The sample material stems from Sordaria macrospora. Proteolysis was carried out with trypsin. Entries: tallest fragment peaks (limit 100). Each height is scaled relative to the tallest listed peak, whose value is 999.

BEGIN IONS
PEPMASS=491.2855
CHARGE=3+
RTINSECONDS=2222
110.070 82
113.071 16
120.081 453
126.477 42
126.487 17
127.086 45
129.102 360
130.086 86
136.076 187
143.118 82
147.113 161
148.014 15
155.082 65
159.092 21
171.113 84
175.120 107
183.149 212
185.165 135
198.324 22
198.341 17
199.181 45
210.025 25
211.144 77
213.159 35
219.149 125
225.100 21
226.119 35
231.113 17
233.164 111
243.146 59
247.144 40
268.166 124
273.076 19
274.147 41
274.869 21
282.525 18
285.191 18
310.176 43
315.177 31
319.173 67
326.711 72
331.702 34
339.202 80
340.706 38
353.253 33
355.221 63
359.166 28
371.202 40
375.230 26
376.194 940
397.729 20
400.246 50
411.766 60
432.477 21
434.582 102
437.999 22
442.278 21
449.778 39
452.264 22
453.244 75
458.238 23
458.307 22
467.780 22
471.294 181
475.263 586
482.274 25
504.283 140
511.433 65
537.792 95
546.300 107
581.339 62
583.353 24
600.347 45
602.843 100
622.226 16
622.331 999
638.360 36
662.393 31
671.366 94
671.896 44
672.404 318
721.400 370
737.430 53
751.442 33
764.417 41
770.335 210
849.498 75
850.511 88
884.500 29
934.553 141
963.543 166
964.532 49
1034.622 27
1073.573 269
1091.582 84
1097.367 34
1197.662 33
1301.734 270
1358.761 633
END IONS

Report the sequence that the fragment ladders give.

Precursor record: m/z 491.2855 | charge 3+ | neutral mass 1470.835 Da.

In the y series, reading runs from the C-terminus and begins at water plus a proton (19.018):
y1 175.120: +156.102 = R
y3 319.173: +144.053 = tentatively G + S, order unknown
y4 376.194: +57.021 = G
y5 475.263: +99.069 = V
y6 622.331: +147.068 = F
y7 721.400: +99.069 = V
y8 849.498: +128.098 = K
y9 963.543: +114.045 = N
y10 1091.582: +128.039 = Q
y12 1301.734: +210.152 = tentatively L/I + P, order unknown
y13 1358.761: +57.027 = G
Taking the last y ion from MH+ leaves 113.08 = L/I

Here is the b series, read from the N-terminus and starting from a proton (1.007):
b2 171.113: +170.106 = tentatively A + V, or G + L/I, order unknown
b3 268.166: +97.053 = P
b? 751.442: +483.276 = a stretch of undetermined residues
b? 850.511: +99.069 = V

Given the precursor mass, the b ion at 268.166 and the y ion at 1091.582 break bonds that are 113.10 apart: L/I

Reading, N- to C-terminus: LGPLQNKVFVG[gap 144.053]R (unresolved stretches are given as masses). Leu and Ile weigh the same, so both are written L.

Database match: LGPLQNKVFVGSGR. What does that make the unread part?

The gap of 144.053 is SG, calculated 144.053.
The whole peptide comes to 1470.831 Da, against 1470.835 measured.

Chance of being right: 0.99
Peaks accounted for: 120.081 imm. F | 127.086 GP-CO internal | 143.118 a2+ | 155.082 GP internal | 171.113 b2+ | 175.120 y1+ | 183.149 PL-CO internal | 211.144 PL internal | 219.149 VF-CO internal | 243.146 NK internal | 247.144 VF internal | 268.166 b3+ | 319.173 y3+ | 339.202 PLQ internal | 359.166 y4-NH3+ | 371.202 QNK internal | 376.194 y4+ | 434.582 y12+++ | 453.244 PLQN internal | 458.238 y5-NH3+ | 475.263 y5+ | 482.274 y9++ | 537.792 y10-NH3++ | 546.300 y10++ | 581.339 PLQNK internal | 602.843 y11++ | 622.331 y6+ | 671.366 y13-NH3++ | 721.400 y7+ | 751.442 b7+ | 849.498 y8+ | 850.511 b8+ | 963.543 y9+ | 1073.573 y10-H2O+ | 1091.582 y10+ | 1301.734 y12+ | 1358.761 y13+